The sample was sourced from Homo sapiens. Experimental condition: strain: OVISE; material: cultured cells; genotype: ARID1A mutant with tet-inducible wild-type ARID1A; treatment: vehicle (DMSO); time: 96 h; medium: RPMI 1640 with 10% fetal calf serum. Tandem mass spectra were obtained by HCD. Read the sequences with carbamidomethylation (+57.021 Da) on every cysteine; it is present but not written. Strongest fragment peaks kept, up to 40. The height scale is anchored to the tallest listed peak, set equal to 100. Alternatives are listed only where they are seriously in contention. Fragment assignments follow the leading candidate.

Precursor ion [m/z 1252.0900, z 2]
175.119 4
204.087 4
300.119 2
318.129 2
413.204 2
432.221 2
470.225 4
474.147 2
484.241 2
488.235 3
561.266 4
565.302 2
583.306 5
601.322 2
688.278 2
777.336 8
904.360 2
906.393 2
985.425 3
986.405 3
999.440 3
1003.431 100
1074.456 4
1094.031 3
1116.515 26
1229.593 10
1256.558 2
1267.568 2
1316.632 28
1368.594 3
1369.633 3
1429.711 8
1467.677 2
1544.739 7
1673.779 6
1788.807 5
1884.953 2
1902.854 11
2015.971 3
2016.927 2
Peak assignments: y1+ +R = 175.119, y3+ +QE = 432.221, y4+ +E = 561.266, y6+ +SE = 777.336, y8+ +PE = 1003.431, y9+ +L = 1116.515, y10+ +L = 1229.593, y11+ +S = 1316.632, y12+ +I = 1429.711, y13+ +D = 1544.739, y14+ +E = 1673.779, y15+ +D = 1788.807, y16+ +N = 1902.854, b5+ = 488.235, b6+ +I = 601.322, b10+ = 1074.456, y8-H2O+ = 985.425, y8-NH3+ = 986.405, b5-H2O+ = 470.225, b6-H2O+ = 583.306, b12-H2O+ = 1256.558, b13-H2O+ = 1369.633, internal SET-H2O = 300.119, internal SET = 318.129, internal NDED = 474.147
Candidate sequences:
1. AVSETINDEDISLLPESEEQER	99%
Monoisotopic mass: 2502.1609 Da | Precursor mass error: +1.8 ppm | Bond coverage: 14 of 21 | From protein: U3 small nucleolar ribonucleoprotein protein MPP10 (MPHOSPH10, O00566) | Residues: 94-115 | Organism: Homo sapiens | Residues the ladder does not order: A1-T5, P15-E16, S17-E18, Q20-E21